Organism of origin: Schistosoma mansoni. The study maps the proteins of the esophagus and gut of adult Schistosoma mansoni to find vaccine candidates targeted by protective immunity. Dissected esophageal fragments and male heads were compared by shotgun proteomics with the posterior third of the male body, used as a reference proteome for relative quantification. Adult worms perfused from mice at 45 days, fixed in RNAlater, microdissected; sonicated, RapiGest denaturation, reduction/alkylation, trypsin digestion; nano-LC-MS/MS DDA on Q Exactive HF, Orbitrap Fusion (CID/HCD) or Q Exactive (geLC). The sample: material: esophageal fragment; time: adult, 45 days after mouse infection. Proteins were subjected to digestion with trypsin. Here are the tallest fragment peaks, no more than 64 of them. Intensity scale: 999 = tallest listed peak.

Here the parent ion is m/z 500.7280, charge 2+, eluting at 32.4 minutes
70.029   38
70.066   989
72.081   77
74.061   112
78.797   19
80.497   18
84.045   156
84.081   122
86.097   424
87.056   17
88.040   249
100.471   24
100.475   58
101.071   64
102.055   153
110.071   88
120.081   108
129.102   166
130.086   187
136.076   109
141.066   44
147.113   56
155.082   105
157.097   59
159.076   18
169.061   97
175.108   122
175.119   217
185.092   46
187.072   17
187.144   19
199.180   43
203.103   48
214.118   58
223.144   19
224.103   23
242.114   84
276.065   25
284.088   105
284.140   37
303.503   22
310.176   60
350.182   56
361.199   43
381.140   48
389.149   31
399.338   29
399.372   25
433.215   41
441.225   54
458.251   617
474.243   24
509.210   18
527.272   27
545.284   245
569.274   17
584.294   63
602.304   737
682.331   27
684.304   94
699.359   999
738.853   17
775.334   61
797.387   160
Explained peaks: 699.359 [y6]; 70.066 [imm. P]; 602.304 [y5]; 458.251 [y3]; 88.040 [imm. D]; 545.284 [y4]; 175.119 [y1]; 84.045 [imm. E-H2O]; 102.055 [a1]; 155.082 [internal PG]; 284.088 [b3-H2O]; 169.061 [b2-H2O]; 242.114 [internal PGS]; 584.294 [y5-H2O]; 157.097 [internal SP-CO]; 350.182 [y6²⁺]; 441.225 [y3-NH3]; 381.140 [b4-H2O]; 185.092 [internal SP]; 361.199 [y2]; 284.140 [internal PW]; 682.331 [y6-NH3]; 527.272 [y4-H2O]; 224.103 [internal PGS-H2O]; 159.076 [a2]; 187.072 [b2]
Leading candidate: EGDPGSPWR 99%
Calculated mass: 999.4410 Da
From protein: long-chain-fatty-acid--CoA ligase (A0A3Q0KJU6)
Location: 28-36
Organism: Schistosoma mansoni
Neutral mass: 999.441 Da
Residues whose order the peaks leave open: E1-G2